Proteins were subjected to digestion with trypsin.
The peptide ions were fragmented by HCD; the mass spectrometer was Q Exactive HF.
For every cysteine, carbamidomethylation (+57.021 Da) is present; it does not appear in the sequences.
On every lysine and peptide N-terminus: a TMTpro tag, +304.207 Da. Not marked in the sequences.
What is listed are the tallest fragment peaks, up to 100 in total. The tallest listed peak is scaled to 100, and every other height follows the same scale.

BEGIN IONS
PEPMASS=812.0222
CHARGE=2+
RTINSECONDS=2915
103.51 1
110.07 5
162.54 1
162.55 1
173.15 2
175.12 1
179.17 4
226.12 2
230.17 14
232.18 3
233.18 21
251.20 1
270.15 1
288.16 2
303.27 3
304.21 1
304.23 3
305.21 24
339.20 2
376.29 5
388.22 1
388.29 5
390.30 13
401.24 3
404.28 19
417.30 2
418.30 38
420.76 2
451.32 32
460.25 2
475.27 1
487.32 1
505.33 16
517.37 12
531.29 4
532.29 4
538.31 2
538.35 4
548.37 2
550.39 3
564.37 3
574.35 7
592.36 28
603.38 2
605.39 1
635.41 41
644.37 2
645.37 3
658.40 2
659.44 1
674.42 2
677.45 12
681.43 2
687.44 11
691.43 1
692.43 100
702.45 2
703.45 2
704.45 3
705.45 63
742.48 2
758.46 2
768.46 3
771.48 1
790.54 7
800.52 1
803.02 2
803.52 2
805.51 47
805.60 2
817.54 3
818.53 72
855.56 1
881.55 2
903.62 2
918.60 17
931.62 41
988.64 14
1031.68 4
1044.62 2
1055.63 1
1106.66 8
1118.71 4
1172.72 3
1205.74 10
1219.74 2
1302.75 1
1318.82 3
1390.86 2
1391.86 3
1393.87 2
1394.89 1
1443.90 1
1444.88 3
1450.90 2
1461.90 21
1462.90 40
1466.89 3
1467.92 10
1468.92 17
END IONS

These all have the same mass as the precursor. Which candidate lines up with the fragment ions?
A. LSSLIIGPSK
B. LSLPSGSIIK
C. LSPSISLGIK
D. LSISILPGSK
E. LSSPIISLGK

Pick A, LSSLIIGPSK.

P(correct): 99%
Fragment assignments:
270.15: internal SSL-H2O
288.16: internal SSL
305.21: whole tag
390.30: a1
401.24: internal SSLI
418.30: b1
451.32: y1
487.32: b2-H2O
505.33: b2
538.35: y2
564.37: a3
574.35: b3-H2O
592.36: b3
603.38: y9^2
635.41: y3
674.42: y4-H2O
677.45: a4
687.44: b4-H2O
692.43: y4
705.45: b4
790.54: a5
800.52: b5-H2O
803.02: prec-H2O^2
803.52: prec-H2O^2 isotope
805.51: y5
818.53: b5
903.62: a6
918.60: y6
931.62: b6
988.64: b7
1031.68: y7
1118.71: y8
1172.72: b9
1205.74: y9